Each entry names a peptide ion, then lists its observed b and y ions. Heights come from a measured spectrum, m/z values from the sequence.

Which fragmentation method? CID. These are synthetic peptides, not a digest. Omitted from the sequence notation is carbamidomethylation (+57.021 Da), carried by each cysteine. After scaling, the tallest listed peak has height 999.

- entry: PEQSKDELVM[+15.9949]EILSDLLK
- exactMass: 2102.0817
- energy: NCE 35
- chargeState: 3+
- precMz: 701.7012
          MZ           RA   annotation
======================================
     227.103           66           b2
     260.197           35           y2
     285.648            3        b5 2+
     288.174            8        y5 2+
     343.161           34        b6 2+
     355.161          119           b3
     373.281           80           y3
     401.258            4        y7 2+
     407.682           12        b7 2+
     442.193           65           b4
     464.225           75        b8 2+
     465.779           21        y8 2+
     488.308          124           y4
     513.759          173        b9 2+
     539.297          305        y9 2+
     570.288          112           b5
     575.340          445           y5
     587.276          175       b10 2+
     588.831          165       y10 2+
     645.373           92       y11 2+
     651.798          395       b11 2+
     685.315          100           b6
     688.424          739           y6
     708.340           43       b12 2+
     709.894            3       y12 2+
     764.882           92       b13 2+
     767.408           14       y13 2+
     801.508          377           y7
     808.398           83       b14 2+
     814.358           88           b7
     831.455           62       y14 2+
     865.911          105       b15 2+
     874.971          270       y15 2+
     922.453           89       b16 2+
     927.442          261           b8
     930.551          999           y8
     939.000          495       y16 2+
     978.995           69       b17 2+
    1003.522          170       y17 2+
    1026.510          343           b9
    1077.586          463           y9
    1173.546           45          b10
    1176.654           70          y10
    1289.739           13          y11
    1302.588           24          b11
    1415.672            4          b12
    1418.781           11          y12
    1533.808            6          y13
    1615.788            1          b14
    1661.903            1          y14

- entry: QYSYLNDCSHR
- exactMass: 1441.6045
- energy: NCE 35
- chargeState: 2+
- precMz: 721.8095
          MZ           RA   annotation
======================================
     292.129          161           b2
     312.178          108           y2
     379.161           52           b3
     399.210          146           y3
     451.201          173        y7 2+
     532.733          169        y8 2+
     542.225           85           b4
     559.241          597           y4
     576.249          600        y9 2+
     634.754          137       b10 2+
     655.309          179           b5
     657.780          999       y10 2+
     674.267          248           y5
     769.352           23           b6
     788.310          845           y6
     884.378          166           b7
     901.394          484           y7
    1044.409           43           b8
    1064.458          251           y8
    1131.441           10           b9
    1151.490          538           y9
    1268.500          124          b10
    1314.553           61          y10

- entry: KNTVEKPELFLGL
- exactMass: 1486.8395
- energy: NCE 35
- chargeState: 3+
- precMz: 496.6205
          MZ           RA   annotation
======================================
     189.123          111           y2
     222.134            1        b4 2+
     243.145            2           b2
     286.656            2        b5 2+
     302.207           37           y3
     344.193            2           b3
     350.703            7        b6 2+
     399.229            2        b7 2+
     443.261           16           b4
     449.276           12           y4
     458.779            4        y8 2+
     463.751           10        b8 2+
     520.293           28        b9 2+
     523.300            1        y9 2+
     562.360            4           y5
     572.304           43           b5
     593.827           98       b10 2+
     623.358            2       y11 2+
     650.369          999       b11 2+
     678.880          664       b12 2+
     691.403            1           y6
     700.399            3           b6
     788.455            6           y7
     797.452            1           b7
     916.550            1           y8
     926.494            1           b8
    1039.578            1           b9
    1045.593            1           y9
    1186.647            1          b10

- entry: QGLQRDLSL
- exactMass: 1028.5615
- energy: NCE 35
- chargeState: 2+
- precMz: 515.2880
          MZ           RA   annotation
======================================
     186.087           12           b2
     219.134          482           y2
     292.169            8        b5 2+
     299.171          117           b3
     302.177            3        y5 2+
     332.218           53           y3
     349.683           16        b6 2+
     366.206           54        y6 2+
     406.225          138        b7 2+
     422.748           76        y7 2+
     427.230          149           b4
     447.245           23           y4
     449.741          999        b8 2+
     451.259           47        y8 2+
     583.331           36           b5
     603.346          226           y5
     698.358           63           b6
     731.405          151           y6
     811.442          290           b7
     844.489           47           y7
     898.474           71           b8
     901.510           22           y8

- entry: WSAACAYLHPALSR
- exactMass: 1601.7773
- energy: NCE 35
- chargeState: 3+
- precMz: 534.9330
          MZ           RA   annotation
======================================
     175.119            7           y1
     188.121            1        y3 2+
     262.151            4           y2
     272.166           25        y5 2+
     274.119           78           b2
     340.696           84        y6 2+
     345.156           18           b3
     375.235           14           y3
     397.238           62        y7 2+
     416.193           35           b4
     446.272            9           y4
     478.769          199        y8 2+
     514.288          249        y9 2+
     530.737            2        b9 2+
     543.325          116           y5
     576.224            7           b5
     579.263            6       b10 2+
     594.303          279       y10 2+
     614.782            6       b11 2+
     629.822          412       y11 2+
     647.261            7           b6
     665.340          999       y12 2+
     671.324           22       b12 2+
     680.384           33           y6
     708.856          366       y13 2+
     714.840           30       b13 2+
     793.468           29           y7
     810.324            4           b7
     923.408            7           b8
     956.531            4           y8
    1027.568            1           y9
    1060.467            2           b9
    1157.520            1          b10
    1258.636            1          y11

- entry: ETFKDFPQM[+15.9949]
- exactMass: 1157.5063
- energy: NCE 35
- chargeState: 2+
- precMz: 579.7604
          MZ           RA   annotation
======================================
     166.053           38           y1
     231.098           20           b2
     294.112           45           y2
     311.148            7        b5 2+
     378.166            8           b3
     391.165          999           y3
     391.181          999        y6 2+
     464.715           31        y7 2+
     497.237           25        b8 2+
     506.261           17           b4
     515.239           19        y8 2+
     538.233           95           y4
     621.288           32           b5
     653.260           61           y5
     768.356          181           b6
     781.355           47           y6
     865.409           19           b7
     928.423           72           y7
     993.468          103           b8
    1029.471            1           y8

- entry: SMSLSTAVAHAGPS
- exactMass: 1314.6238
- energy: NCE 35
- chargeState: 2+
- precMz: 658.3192
          MZ           RA   annotation
======================================
     203.103          179           y2
     219.080           93           b2
     260.124           66           y3
     306.112          106           b3
     331.161          135           y4
     355.185           17        y8 2+
     419.196          106           b4
     449.225           24       y10 2+
     468.220          573           y5
     493.242           41       b10 2+
     506.228          124           b5
     528.761           29       b11 2+
     539.257          999           y6
     549.283          308       y12 2+
     557.271           23       b12 2+
     605.798          566       b13 2+
     607.276          125           b6
     638.326          806           y7
     678.313          123           b7
     709.363          569           y8
     777.381          215           b8
     810.410          570           y9
     848.418          193           b9
     897.442          831          y10
     985.477          378          b10
    1010.527          133          y11
    1056.514          215          b11
    1097.559          355          y12
    1113.536          675          b12
    1210.589            3          b13

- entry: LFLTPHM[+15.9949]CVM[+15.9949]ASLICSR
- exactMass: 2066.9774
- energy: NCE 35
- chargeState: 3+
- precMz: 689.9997
          MZ           RA   annotation
======================================
     261.160          187           b2
     262.151           33           y2
     268.136            8        y4 2+
     324.679            1        y5 2+
     355.205            2        b6 2+
     368.195            9        y6 2+
     374.244           51           b3
     422.182           96           y3
     475.292           67           b4
     477.231           69        y8 2+
     508.738            7        b8 2+
     535.266          249           y4
     558.272           66        b9 2+
     572.344           12           b5
     606.780           26       y10 2+
     631.790          110       b10 2+
     648.350          110           y5
     667.309           99       b11 2+
     680.298           22       y11 2+
     709.403           10           b6
     710.825           92       b12 2+
     735.382          120           y6
     748.827          155       y12 2+
     767.367           73       b13 2+
     797.354          471       y13 2+
     806.419          113           y7
     823.909           22       b14 2+
     847.878          552       y14 2+
     856.439           13           b7
     903.924           14       b15 2+
     904.420          999       y15 2+
     947.440           16       b16 2+
     953.454           76           y8
     977.954           71       y16 2+
    1016.469            7           b8
    1052.523            5           y9
    1115.538           25           b9
    1212.553            2          y10
    1262.573            1          b10
    1333.610            3          b11
    1359.589            3          y11
    1420.642            1          b12
    1496.648            1          y12
    1533.726            1          b13

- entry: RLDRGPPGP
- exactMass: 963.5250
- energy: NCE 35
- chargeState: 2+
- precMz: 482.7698
          MZ           RA   annotation
======================================
     173.092          141           y2
     270.145          488           y3
     270.192          488           b2
     271.164           55        b4 2+
     299.675           43        b5 2+
     348.177           50        y7 2+
     348.201           50        b6 2+
     367.198          634           y4
     385.219          999           b3
     396.727          133        b7 2+
     404.719          638        y8 2+
     424.219          475           y5
     425.238          844        b8 2+
     541.320          324           b4
     580.320          932           y6
     598.342           98           b5
     695.347           77           y7
     695.395           77           b6
     792.448           32           b7
     808.431          121           y8
     849.469           82           b8

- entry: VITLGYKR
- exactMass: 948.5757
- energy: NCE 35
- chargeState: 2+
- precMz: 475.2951
          MZ           RA   annotation
======================================
     175.119           41           y1
     213.160          168           b2
     262.153           15        y4 2+
     303.214           23           y2
     314.207          142           b3
     318.695           28        y5 2+
     369.219          878        y6 2+
     388.239            4        b7 2+
     425.761          210        y7 2+
     427.292           22           b4
     466.277          435           y3
     484.313            7           b5
     523.299          516           y4
     636.383          244           y5
     647.376           14           b6
     737.430          999           y6
     775.471           10           b7
     850.515           18           y7

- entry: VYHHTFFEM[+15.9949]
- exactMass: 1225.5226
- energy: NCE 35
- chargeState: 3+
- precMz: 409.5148
          MZ           RA   annotation
======================================
     166.053          187           y1
     263.139           55           b2
     269.132           10        b4 2+
     295.096           20           y2
     319.656            8        b5 2+
     393.190           59        b6 2+
     400.198          191           b3
     414.173            1        y6 2+
     442.164           32           y3
     466.724          205        b7 2+
     482.703           92        y7 2+
     531.246          999        b8 2+
     537.257           20           b4
     564.234           34        y8 2+
     589.233           28           y4
     638.305            3           b5
     690.280            4           y5
     785.373            7           b6
     932.441            2           b7
     964.398            1           y7

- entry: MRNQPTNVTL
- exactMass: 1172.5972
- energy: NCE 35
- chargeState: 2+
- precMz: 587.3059
          MZ           RA   annotation
======================================
     233.150          207           y2
     288.149           26           b2
     314.155            9        b5 2+
     332.218           24           y3
     402.192           13           b3
     421.701           22        b7 2+
     446.261           18           y4
     471.235          269        b8 2+
     521.759          999        b9 2+
     521.786          999        y9 2+
     530.250          360           b4
     547.309           16           y5
     627.303           17           b5
     644.361          209           y6
     728.351           63           b6
     772.420            6           y7
     842.394          105           b7
     886.463           20           y8
     941.462          452           b8
    1042.510           22           b9
    1042.564           22           y9